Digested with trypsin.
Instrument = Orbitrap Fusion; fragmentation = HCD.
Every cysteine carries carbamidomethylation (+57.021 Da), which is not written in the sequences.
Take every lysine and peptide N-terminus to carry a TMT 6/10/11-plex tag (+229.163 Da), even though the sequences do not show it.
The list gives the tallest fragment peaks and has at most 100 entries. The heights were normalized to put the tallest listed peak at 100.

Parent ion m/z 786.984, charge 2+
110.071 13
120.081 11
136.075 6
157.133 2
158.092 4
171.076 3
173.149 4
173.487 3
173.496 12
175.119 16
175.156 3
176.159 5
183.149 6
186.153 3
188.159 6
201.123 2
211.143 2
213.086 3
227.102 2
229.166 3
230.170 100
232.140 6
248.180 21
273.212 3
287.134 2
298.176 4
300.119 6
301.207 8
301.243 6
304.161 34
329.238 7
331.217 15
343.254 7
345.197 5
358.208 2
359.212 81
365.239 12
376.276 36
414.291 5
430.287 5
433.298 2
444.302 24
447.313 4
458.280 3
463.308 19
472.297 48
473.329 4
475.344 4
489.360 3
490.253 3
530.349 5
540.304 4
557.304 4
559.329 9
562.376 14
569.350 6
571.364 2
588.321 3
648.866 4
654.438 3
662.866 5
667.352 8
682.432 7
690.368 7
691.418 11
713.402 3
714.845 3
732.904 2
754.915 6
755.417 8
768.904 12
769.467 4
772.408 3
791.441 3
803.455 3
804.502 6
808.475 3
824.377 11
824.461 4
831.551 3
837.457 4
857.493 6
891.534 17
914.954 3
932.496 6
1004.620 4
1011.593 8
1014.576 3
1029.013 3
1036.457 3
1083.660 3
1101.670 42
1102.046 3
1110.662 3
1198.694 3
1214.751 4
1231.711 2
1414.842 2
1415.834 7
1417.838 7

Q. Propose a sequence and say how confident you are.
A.
1. EIPISLEVSK - 99%

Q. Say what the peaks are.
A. 230.170 [intact tag], 298.176 [int(PIS)], 331.217 [a1], 359.212 [b1], 376.276 [y1], 444.302 [a2], 463.308 [y2], 472.297 [b2], 540.304 [int(PISLE)], 562.376 [y3], 569.350 [b3], 654.438 [a4], 682.432 [b4], 691.418 [y4], 769.467 [b5], 804.502 [y5], 891.534 [y6], 1004.620 [y7], 1011.593 [b7], 1083.660 [y8-H2O], 1101.670 [y8], 1110.662 [b8], 1214.751 [y9]

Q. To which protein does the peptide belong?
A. IF rod domain-containing protein (A0A8D1IC22), residues 565 to 574; number of other genes with the same peptide: 8.